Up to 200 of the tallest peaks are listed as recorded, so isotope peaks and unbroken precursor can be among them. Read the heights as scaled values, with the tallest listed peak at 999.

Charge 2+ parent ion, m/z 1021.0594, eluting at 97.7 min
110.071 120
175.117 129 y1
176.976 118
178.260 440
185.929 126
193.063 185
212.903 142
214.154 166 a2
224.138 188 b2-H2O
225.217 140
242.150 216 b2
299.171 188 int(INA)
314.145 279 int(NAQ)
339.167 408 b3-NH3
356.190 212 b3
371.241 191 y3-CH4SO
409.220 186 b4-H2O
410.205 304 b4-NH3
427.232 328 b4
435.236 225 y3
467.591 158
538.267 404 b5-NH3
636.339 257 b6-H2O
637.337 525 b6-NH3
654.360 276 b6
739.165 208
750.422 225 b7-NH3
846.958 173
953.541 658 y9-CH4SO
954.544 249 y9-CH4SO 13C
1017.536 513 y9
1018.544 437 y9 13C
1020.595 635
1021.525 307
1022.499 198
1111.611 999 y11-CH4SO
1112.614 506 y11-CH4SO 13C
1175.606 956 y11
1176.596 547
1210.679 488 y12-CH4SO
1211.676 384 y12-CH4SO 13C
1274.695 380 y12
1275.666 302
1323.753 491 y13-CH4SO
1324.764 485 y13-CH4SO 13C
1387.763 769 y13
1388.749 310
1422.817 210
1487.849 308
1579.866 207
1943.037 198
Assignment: QINAQVIVGTPGTVLDLM[Oxidation]R (confidence 99%)
Mods: oxidation on M18
Calculated mass: 2040.1038 Da
Error: +0.2 ppm
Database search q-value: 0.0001
Neutral mass: 2040.104 Da

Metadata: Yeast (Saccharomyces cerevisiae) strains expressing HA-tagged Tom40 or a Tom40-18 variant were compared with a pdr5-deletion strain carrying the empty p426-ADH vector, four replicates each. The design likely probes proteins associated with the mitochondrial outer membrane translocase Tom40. Sample details: organism: Saccharomyces cerevisiae. Proteolysis was carried out with trypsin. Fragmentation by HCD.